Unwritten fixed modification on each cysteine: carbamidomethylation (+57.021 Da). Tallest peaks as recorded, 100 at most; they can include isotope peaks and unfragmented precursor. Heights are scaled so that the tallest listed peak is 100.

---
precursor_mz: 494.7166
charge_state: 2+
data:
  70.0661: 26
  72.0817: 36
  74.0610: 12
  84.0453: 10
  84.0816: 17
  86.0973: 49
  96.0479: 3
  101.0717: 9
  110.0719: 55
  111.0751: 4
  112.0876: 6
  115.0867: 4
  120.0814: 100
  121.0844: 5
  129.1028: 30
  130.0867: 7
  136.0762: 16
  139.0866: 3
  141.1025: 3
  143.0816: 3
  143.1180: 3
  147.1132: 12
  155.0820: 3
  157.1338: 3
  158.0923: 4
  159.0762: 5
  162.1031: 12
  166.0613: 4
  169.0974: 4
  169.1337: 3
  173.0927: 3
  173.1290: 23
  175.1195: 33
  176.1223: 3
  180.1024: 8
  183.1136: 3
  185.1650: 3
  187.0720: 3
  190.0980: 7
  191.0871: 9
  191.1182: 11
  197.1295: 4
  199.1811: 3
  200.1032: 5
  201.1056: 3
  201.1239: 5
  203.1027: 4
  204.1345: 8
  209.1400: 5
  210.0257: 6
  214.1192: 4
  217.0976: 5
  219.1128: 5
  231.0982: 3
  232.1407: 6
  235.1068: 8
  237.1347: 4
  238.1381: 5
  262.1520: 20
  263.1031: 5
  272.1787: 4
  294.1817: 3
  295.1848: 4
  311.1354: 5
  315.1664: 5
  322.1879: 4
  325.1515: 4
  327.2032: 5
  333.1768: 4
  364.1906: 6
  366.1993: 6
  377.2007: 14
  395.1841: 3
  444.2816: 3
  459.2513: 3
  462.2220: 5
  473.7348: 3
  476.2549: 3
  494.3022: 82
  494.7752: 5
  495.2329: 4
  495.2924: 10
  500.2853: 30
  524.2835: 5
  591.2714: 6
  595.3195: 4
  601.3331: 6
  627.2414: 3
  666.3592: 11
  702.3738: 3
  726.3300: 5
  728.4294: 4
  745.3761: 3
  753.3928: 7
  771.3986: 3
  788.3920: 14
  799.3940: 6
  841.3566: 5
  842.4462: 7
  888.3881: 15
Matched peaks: 147.1132 y1+ +K, 204.1345 y2+ +G, 333.1768 y3+ +E, 462.2220 y4+ +E, 726.3300 y6+ +TY, 841.3566 y7+ +D, 263.1031 b2+ +FD, 129.1028 y1-H2O+, 130.0867 y1-NH3+, 315.1664 y3-H2O+, 235.1068 a2+, 74.0610 imm. T, 84.0453 imm. E-H2O, 84.0816 imm. K-NH3, 120.0814 imm. F, 136.0762 imm. Y, 121.0844 imm. F isotope
Best match: FDTYEEGK
Reliability: near certain, 99%
Formula: C44H61N9O17
Monoisotopic mass: 987.4185 Da
Intensity explained: 26%
Bonds covered: 6 of 7
Protein's organism: Streptomyces rimosus
Residues whose order the peaks leave open: T3-Y4

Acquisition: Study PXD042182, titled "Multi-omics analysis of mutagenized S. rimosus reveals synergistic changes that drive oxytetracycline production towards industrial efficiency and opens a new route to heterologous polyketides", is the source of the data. Material from Streptomyces rimosus subsp. rimosus was analysed. Experimental condition: material: cells. Peptides were produced with trypsin as the protease. Instrument for these spectra: Q Exactive HF. Fragment m/z values are singly charged equivalents where a charge could be assigned, and as recorded otherwise.